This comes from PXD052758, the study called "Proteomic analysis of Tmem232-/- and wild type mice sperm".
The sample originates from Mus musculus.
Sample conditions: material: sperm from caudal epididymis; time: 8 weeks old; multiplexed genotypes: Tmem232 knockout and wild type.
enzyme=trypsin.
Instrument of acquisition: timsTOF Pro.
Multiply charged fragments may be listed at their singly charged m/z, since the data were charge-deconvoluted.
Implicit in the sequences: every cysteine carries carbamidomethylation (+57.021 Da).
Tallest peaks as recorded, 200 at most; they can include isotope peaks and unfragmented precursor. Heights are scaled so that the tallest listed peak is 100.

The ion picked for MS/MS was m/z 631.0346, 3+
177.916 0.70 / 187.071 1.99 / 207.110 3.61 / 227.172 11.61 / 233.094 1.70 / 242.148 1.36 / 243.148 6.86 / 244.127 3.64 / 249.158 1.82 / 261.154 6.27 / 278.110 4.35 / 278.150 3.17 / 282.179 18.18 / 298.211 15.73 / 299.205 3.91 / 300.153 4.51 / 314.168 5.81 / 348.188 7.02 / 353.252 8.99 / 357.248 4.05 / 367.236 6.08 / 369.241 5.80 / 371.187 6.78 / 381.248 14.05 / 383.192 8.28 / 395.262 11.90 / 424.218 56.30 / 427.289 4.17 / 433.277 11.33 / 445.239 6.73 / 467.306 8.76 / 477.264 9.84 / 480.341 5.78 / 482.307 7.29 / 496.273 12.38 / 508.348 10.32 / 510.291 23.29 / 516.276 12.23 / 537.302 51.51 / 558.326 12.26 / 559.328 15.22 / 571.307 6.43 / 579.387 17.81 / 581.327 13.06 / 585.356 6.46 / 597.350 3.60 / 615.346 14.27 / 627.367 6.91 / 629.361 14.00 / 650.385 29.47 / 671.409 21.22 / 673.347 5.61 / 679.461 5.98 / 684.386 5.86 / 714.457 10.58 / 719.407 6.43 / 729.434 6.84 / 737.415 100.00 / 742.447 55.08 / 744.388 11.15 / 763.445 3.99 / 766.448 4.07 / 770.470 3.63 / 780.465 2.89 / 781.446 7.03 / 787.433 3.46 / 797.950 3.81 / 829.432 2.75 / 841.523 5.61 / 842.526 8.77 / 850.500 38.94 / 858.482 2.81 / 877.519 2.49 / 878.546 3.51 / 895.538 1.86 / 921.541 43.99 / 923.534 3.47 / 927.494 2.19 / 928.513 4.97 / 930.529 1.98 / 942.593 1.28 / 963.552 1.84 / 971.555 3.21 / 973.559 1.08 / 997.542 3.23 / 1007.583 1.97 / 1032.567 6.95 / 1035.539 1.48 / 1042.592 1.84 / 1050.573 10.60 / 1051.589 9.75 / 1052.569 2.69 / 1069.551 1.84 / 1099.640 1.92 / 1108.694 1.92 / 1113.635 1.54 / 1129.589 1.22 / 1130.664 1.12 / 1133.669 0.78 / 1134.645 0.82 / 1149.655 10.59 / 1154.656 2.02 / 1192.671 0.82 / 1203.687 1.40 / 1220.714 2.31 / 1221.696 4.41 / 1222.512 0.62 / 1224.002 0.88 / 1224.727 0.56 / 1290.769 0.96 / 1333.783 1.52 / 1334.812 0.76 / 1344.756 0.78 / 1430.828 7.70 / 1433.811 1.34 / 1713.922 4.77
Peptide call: LIAYPIAVEALSLIYNK (99%)
PTMs: none
Elemental formula: C91H147N19O24
Precursor error: -2.5 ppm
Explained intensity: 60%
Backbone bonds with an ion: 14 of 16
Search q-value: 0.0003
Taxon: Escherichia coli
Neutral mass: 1890.082 Da
Labelled peaks: b_2 (227.17) | y_2-NH3 (244.13) | y_2 (261.15) | int(YN) (278.11) | int(PIA) (282.18) | b_3 (298.21) | int(AVE) (300.15) | int(EAL) (314.17) | int(IAY) (348.19) | int(PIAV) (381.25) | y_3 (424.22) | int(LSLI) (427.29) | int(PIAVE) (510.29) | y_4 (537.30) | b_5 (558.33) | int(PIAVEA) (581.33) | y_5 (650.39) | b_6 (671.41) | a_7 (714.46) | y_6-H2O (719.41) | y_6 (737.42) | b_7 (742.45) | b_8 (841.52) | y_7 (850.50) | y_8 (921.54) | y_9-H2O (1032.57) | y_9 (1050.57) | y_10 (1149.66) | y_12 (1333.78) | y_13 (1430.83)